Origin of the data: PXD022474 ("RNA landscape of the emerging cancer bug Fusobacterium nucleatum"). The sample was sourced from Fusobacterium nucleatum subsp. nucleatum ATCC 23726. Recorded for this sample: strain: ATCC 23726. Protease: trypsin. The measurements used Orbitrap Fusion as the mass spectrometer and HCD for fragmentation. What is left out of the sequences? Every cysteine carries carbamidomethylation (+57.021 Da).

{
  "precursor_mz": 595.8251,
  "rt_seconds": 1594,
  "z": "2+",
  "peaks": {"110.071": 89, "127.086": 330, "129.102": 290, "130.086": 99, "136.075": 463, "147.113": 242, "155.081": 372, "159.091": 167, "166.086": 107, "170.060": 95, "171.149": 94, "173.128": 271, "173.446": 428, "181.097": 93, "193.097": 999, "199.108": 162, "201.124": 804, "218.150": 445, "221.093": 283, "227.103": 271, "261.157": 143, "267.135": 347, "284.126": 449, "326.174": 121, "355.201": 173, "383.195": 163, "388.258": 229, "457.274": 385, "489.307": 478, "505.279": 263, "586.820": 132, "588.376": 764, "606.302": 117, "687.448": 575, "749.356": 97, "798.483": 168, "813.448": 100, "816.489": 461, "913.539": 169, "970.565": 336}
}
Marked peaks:
127.086  internal GP-CO
129.102  y1-H2O
130.086  y1-NH3
136.075  Y immonium
147.113  y1
155.081  internal GP
193.097  a2
199.108  internal PE-CO
201.124  y2-NH3
218.150  y2
221.093  b2
227.103  internal PE
284.126  internal GPE
326.174  internal PEV
383.195  internal GPEV
388.258  y4
457.274  y9²⁺
489.307  y5
586.820  parent-H2O²⁺
588.376  y6
687.448  y7
798.483  y8-H2O
816.489  y8
913.539  y9
970.565  y10
Sequences that fit:
#1 GYGPEVVTGIAK	about even
#2 GYGPEVVTGLAK	about even
Mass alone cannot separate the I and L versions.
Precursor neutral mass: 1189.636 Da